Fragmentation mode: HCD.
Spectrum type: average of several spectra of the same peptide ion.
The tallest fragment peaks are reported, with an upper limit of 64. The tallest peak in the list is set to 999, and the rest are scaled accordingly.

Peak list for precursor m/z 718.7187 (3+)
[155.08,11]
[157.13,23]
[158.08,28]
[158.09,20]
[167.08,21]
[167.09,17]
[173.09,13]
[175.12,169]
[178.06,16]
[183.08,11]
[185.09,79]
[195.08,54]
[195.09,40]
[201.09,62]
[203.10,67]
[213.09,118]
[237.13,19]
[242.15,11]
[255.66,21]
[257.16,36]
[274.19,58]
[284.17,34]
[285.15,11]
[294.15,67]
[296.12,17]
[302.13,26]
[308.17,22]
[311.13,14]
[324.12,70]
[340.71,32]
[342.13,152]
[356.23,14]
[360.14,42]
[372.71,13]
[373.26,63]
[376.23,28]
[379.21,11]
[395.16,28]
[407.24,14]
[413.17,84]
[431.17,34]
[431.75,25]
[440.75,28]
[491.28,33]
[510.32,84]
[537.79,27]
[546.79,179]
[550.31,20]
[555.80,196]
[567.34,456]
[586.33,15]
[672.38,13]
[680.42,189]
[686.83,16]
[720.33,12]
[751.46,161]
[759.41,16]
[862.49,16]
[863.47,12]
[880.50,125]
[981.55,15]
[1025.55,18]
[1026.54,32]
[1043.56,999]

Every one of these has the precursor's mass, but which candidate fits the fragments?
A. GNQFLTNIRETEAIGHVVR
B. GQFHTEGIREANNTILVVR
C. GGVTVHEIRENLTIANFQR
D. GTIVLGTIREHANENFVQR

A, namely GNQFLTNIRETEAIGHVVR. b and y ions with a match: 16 for A, 4 for B, 1 for C and 1 for D.

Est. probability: 0.99
Ions assigned: y5 at 567.34, y10^2+ at 555.80, y6 at 680.42, y10-18^2+ at 546.79, y1 at 175.12, y7 at 751.46, ETE-18 internal at 342.13, y8 at 880.50, y4 at 510.32, GHV internal at 294.15, y3 at 373.26, EA internal at 201.09, y2 at 274.19, ETE internal at 360.14, GH internal at 195.09, y2-17 at 257.16, ETEA internal at 431.17, y5^2+ at 284.17, y9^2+ at 491.28, y6^2+ at 340.71, b9-18 at 1026.54, y8^2+ at 440.75, y7^2+ at 376.23, TEA internal at 302.13, y8-18^2+ at 431.75, IGH internal at 308.17, y4^2+ at 255.66, y5-17 at 550.31, y1-17 at 158.09, HV internal at 237.13, GH-28 internal at 167.09, y8-18 at 862.49, y9 at 981.55, IGHV internal at 407.24, y3-17 at 356.23, EA-28 internal at 173.09, y8-17 at 863.47, EA-18 internal at 183.08, AIG internal at 242.15, AIGH internal at 379.21